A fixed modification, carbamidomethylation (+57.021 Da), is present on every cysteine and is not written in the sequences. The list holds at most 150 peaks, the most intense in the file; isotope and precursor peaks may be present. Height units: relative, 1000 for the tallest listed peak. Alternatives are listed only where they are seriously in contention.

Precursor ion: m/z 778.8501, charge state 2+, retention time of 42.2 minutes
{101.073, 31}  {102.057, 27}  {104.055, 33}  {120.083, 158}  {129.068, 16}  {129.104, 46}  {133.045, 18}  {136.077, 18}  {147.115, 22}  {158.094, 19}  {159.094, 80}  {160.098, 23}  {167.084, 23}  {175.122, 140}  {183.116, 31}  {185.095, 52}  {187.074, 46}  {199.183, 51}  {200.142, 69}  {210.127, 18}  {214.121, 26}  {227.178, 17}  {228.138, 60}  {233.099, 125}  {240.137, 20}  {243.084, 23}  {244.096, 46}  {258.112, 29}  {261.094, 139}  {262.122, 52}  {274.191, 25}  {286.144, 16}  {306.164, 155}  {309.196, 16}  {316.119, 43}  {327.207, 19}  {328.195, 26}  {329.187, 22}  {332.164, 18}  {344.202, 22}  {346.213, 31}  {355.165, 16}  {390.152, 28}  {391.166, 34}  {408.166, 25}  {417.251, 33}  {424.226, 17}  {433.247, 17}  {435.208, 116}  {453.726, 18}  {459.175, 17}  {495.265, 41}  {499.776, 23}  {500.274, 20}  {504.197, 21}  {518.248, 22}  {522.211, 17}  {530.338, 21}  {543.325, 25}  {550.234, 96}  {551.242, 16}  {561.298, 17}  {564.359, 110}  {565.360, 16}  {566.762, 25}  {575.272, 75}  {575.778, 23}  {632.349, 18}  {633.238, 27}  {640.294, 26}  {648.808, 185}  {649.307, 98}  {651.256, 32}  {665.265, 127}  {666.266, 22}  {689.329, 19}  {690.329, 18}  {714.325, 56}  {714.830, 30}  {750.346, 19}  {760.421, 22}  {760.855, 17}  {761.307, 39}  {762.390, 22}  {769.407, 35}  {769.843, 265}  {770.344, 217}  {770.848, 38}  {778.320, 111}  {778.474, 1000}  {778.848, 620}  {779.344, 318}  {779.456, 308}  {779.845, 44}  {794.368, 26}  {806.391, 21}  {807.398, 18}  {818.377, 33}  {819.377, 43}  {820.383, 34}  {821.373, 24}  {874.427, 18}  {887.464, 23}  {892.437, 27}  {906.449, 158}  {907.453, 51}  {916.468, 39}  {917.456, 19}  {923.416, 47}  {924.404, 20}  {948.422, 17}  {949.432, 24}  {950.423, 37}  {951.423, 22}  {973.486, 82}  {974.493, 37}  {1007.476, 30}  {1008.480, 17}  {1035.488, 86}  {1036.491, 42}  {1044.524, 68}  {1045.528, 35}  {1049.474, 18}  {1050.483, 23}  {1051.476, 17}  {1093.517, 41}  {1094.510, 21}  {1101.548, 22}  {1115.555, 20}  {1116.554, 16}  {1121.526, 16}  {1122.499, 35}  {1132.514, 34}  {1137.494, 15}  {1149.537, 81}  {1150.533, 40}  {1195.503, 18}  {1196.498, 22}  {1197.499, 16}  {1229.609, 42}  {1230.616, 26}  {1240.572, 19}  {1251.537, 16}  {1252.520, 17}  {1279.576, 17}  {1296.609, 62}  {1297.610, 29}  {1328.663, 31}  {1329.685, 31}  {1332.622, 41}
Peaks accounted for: 175.122 (y1 +R) | 306.164 (y2 +M) | 435.208 (y3 +E) | 550.234 (y4 +D) | 665.265 (y5 +D) | 906.449 (y7 +KL) | 453.726 (y7++) | 1035.488 (y8 +E) | 518.248 (y8++) | 1149.537 (y9 +N) | 575.272 (y9++) | 1296.609 (y10 +F) | 648.808 (y10++) | 714.325 (y11++ +M) | 261.094 (b2 +EM) | 408.166 (b3 +F) | 522.211 (b4 +N) | 651.256 (b5 +E) | 892.437 (b7 +KL) | 1122.499 (b9 +DD) | 1251.537 (b10 +E) | 158.094 (y1-NH3) | 1132.514 (y9-NH3) | 566.762 (y9-NH3++) | 1279.576 (y10-NH3) | 640.294 (y10-NH3++) | 243.084 (b2-H2O) | 390.152 (b3-H2O) | 504.197 (b4-H2O) | 633.238 (b5-H2O) | 874.427 (b7-H2O) | 102.057 (a1) | 233.099 (a2) | 769.843 (prec-H2O++) | 778.848 (prec++) | 244.096 (internal-NE) | 262.122 (internal-FN) | 391.166 (internal-FNE) | 104.055 (imm M) | 120.083 (imm F) | 551.242 (y4 iso1) | 575.778 (y9++ iso1) | 649.307 (y10++ iso1) | 666.266 (y5 iso1) | 714.830 (y11++ iso1) | 770.344 (prec-H2O++ iso1) | 770.848 (prec-H2O++ iso2) | 779.344 (prec++ iso1) | 779.845 (prec++ iso2) | 907.453 (y7 iso1) | 1036.491 (y8 iso1) | 1150.533 (y9 iso1) | 1297.610 (y10 iso1)
Peptide call: EMFNEKLDDEMR
Estimated probability: 0.99
PTMs: none; Precursor error: +13.5 ppm; Intensity explained: 51%; Protein match: Peptide chain release factor 1 (prfA, A0A1D2KDG6); Location: 63-74; Stretches of unproven order: K6-L7

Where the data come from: Experimental condition: material: bacterial cells; medium: meat simulation medium; time: exponential growth phase. Proteins were proteolysed with trypsin. Fragmentation: HCD; instrument: Q Exactive HF-X.